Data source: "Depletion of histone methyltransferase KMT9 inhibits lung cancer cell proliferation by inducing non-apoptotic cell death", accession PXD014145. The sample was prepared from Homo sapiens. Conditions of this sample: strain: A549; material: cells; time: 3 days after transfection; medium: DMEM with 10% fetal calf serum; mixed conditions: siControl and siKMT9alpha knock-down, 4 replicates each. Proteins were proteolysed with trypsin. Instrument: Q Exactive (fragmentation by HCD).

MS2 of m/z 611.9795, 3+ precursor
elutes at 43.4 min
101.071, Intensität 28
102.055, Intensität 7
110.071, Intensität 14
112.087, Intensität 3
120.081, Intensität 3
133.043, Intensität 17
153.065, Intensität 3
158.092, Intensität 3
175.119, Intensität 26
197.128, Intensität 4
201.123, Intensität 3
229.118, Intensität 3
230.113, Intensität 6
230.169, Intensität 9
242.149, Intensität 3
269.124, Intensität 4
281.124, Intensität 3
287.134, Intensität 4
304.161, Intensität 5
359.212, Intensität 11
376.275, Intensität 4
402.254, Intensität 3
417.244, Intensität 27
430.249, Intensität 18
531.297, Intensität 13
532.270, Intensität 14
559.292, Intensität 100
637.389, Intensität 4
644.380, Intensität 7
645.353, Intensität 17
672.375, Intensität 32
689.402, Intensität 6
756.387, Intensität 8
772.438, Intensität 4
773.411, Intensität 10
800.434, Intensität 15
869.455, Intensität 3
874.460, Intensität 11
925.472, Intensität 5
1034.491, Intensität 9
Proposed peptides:
- (tmt)-EAELQC(cam)TQLDLER - 99%
Explained intensity: 89% | Bond coverage: 12 of 12 | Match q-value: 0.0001 | Organism: Homo sapiens | Order taken from the database: none
Assigned peaks: 559.29 b3, 672.38 b4, 101.07 Imm-Q, 417.24 y3, 175.12 y1, 430.25 b2, 645.35 y5, 133.04 Imm-C(cam), 800.43 b5, 532.27 y4, 531.30 a3, 874.46 y7, 359.21 b1, 773.41 y6, 1034.49 y8, 230.17 cleaved tag, 756.39 y6-NH3, 644.38 a4, 102.06 Imm-E, 230.11 int(TQ), 304.16 y2, 287.13 y2-NH3, 772.44 a5, 201.12 int(LD-CO), 242.15 int(LQ), 229.12 int(LD), 112.09 Imm-R-NH3, 402.25 a2, 158.09 y1-NH3